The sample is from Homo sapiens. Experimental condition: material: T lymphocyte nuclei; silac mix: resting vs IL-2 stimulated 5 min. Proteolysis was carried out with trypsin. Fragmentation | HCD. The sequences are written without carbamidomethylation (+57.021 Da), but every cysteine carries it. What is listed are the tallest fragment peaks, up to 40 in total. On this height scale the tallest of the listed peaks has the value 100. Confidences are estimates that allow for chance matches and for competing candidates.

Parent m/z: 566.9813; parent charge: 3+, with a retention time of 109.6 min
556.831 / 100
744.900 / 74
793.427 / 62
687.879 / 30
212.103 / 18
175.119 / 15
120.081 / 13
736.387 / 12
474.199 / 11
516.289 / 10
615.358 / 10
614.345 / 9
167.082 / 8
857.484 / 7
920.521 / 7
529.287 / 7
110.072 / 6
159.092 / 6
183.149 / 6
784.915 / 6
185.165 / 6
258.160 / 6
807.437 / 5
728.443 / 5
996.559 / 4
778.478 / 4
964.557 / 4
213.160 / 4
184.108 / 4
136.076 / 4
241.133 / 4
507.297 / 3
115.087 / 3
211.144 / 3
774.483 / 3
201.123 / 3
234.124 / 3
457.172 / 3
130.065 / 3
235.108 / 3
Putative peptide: IPNFDVREIVNNIR
Chance of being right: 99%
Competing matches: -
Modified residues: none
Explained intensity: 85%
Bond coverage: 11 of 13
Species: Homo sapiens
Measured neutral mass: 1697.922 Da
Stretches of unproven order: N11-I13
Peak annotations:
y1 +R	175.119
y4 +NNI	516.289
y5 +V	615.358
y6 +I	728.443
y7 +E	857.484
y8++ +R	507.297
y9++ +V	556.831
y10++ +D	614.345
y11++ +F	687.879
y12++ +N	744.900
y13++ +P	793.427
y13+++	529.287
b2 +IP	211.144
y8-NH3	996.559
y12-NH3++	736.387
y13-NH3++	784.915
a2	183.149
int(PN-CO)	184.108
int(IV-CO)	185.165
int(PN)	212.103
int(IV)	213.160
int(PNFD)	474.199
imm(F)	120.081